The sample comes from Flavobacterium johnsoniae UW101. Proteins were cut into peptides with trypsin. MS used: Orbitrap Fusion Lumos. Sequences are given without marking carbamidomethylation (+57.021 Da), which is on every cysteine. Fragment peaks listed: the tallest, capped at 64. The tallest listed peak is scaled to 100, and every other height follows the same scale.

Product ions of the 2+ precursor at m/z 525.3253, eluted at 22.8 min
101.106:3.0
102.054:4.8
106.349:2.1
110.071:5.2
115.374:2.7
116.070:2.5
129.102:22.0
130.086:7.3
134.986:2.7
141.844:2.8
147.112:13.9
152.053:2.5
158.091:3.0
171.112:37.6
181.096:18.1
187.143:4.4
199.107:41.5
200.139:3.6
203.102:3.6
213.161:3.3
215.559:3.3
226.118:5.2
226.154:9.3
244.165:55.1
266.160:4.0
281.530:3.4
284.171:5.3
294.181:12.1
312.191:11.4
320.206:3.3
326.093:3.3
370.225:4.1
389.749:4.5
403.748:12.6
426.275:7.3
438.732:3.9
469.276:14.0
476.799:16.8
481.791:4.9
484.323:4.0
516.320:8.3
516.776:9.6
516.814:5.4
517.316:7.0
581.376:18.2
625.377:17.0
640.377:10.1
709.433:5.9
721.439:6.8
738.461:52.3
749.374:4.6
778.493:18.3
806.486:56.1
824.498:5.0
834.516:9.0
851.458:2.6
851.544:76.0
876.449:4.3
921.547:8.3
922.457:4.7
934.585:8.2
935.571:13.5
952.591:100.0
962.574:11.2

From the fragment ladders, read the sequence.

Neutral precursor mass: 1048.636 Da, from m/z 525.3253 at charge 2+.

We read the y series from the C-terminus, starting from water plus a proton (19.018):
y1 147.112: +128.094 = K
y2 244.165: +97.053 = P
y4 469.276: +225.111 = perhaps P + Q (order unknown)
y5 625.377: +156.101 = R
y6 738.461: +113.084 = L/I
y7 851.544: +113.083 = L/I
y8 952.591: +101.047 = T
Spacing between the final y ion and MH+: 97.05 = P

Stepping through the b ions from the N-terminus, beginning from a proton (1.007):
b2 199.107: +198.100 = perhaps P + T (order unknown)
b3 312.191: +113.084 = L/I
b5 581.376: +269.185 = perhaps L/I + R (order unknown)
b7 806.486: +225.110 = perhaps P + Q (order unknown)
Subtract the last b ion from the whole peptide (MH+, less water): 225.15 = perhaps K + P (order unknown)

What the steps support is PTLLR[gap 225.110]PK; they leave the rest open. I and L are not distinguished.

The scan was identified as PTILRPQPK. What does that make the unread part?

The gap of 225.110 is PQ, calculated 225.111.
Its calculated mass is 1048.639 Da, and the precursor gives 1048.636.

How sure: firm
Fragment ions: 147.112 = y1; 244.165 = y2; 469.276 = y4; 625.377 = y5; 738.461 = y6; 851.544 = y7; 426.275 = y7++; 952.591 = y8; 476.799 = y8++; 199.107 = b2; 312.191 = b3; 581.376 = b5; 806.486 = b7; 403.748 = b7++; 129.102 = y1-H2O; 130.086 = y1-NH3; 226.154 = y2-H2O; 721.439 = y6-NH3; 834.516 = y7-NH3; 934.585 = y8-H2O; 935.571 = y8-NH3; 181.096 = b2-H2O; 294.181 = b3-H2O; 171.112 = a2; 778.493 = a7; 516.320 = precursor-H2O++; 516.814 = precursor-NH3++; 226.118 = internal PQ; 484.323 = internal TILR; 101.106 = imm(K)